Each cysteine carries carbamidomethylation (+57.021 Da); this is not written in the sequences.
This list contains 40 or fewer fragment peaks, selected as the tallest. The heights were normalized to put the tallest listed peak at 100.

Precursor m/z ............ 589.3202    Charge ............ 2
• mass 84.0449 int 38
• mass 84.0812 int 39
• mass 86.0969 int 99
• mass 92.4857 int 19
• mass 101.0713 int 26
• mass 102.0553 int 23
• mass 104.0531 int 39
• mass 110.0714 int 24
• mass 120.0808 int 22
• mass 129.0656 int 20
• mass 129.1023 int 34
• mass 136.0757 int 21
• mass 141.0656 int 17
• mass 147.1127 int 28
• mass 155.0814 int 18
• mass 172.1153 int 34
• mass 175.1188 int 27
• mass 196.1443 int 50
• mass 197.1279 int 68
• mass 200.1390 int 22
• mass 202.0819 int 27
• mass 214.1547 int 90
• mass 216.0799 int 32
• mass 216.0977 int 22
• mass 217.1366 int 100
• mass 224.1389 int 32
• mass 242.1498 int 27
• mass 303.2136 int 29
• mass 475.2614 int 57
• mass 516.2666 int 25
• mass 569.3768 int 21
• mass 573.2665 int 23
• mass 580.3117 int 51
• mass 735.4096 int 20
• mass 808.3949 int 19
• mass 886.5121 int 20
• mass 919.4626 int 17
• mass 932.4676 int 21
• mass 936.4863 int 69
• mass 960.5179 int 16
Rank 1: QLSNFLGDRK (99%)
Elemental formula: C51H84N16O16
Calculated monoisotopic mass: 1176.6251 Da
Share of listed intensity explained: 54%
Cleavages seen: 5 of 9
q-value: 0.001
Source protein: glutathione transferase (A0A8C4HZ74)
Location: 125-134
Neutral mass: 1176.626 Da
Peak labels: 84.0449 [Imm-Q-NH3] | 84.0812 [Imm-K-NH3] | 86.0969 [Imm-L/I] | 101.0713 [a1] | 120.0808 [Imm-F] | 129.1023 [y1-H2O] | 147.1127 [y1] | 202.0819 [internal-SN] | 214.1547 [a2] | 224.1389 [b2-H2O] | 242.1498 [b2] | 303.2136 [y2] | 475.2614 [y4] | 516.2666 [b9 2+] | 573.2665 [b5-NH3] | 580.3117 [prec-H2O 2+] | 735.4096 [y6] | 919.4626 [y8-NH3] | 936.4863 [y8]

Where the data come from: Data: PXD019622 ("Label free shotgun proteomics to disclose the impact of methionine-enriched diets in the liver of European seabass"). Organism: Dicentrarchus labrax. The sample: material: liver; time: 85 days of feeding. The enzyme used for digestion was trypsin. Data were collected on Q Exactive.